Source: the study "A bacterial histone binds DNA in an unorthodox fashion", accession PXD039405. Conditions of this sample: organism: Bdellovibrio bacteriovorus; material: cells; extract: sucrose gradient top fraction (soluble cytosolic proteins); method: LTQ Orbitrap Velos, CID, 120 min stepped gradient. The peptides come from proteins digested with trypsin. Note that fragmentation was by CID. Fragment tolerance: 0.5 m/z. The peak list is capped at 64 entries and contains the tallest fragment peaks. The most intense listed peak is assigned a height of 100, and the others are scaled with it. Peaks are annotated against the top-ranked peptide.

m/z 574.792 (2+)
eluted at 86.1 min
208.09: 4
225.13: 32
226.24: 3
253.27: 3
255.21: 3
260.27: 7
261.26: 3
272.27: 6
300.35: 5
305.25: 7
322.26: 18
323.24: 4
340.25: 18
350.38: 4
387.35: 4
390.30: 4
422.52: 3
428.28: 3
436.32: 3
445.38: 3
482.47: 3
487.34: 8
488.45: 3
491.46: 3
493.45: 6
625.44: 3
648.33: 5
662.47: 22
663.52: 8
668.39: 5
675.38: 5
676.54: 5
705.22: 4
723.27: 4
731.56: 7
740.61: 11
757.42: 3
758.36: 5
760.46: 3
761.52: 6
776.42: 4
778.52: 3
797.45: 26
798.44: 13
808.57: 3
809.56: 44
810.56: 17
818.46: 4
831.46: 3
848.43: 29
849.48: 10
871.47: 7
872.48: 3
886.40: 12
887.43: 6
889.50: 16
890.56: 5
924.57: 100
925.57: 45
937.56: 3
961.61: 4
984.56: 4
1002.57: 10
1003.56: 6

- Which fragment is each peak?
  225.13 b2, 260.27 y2, 322.26 b3-H2O, 340.25 b3, 487.34 b4, 488.45 b4 iso1, 662.47 y6, 663.52 y6 iso1, 675.38 b6, 758.36 b7-H2O, 776.42 b7, 809.56 y7, 810.56 y7 iso1, 871.47 b8-H2O, 872.48 b8-H2O iso1, 889.50 b8, 890.56 b8 iso1, 924.57 y8, 925.57 y8 iso1, 984.56 b9-H2O, 1002.57 b9, 1003.56 b9 iso1

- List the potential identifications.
  SHDFGMTLLK
Posterior probability: 0.99
Next best: -

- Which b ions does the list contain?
  b2, b3, b4, b6, b7, b8 and b9.

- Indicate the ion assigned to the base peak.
  You are looking at y8 at m/z 924.57, which corresponds to the last 8 residues (DFGMTLLK), charge 1+.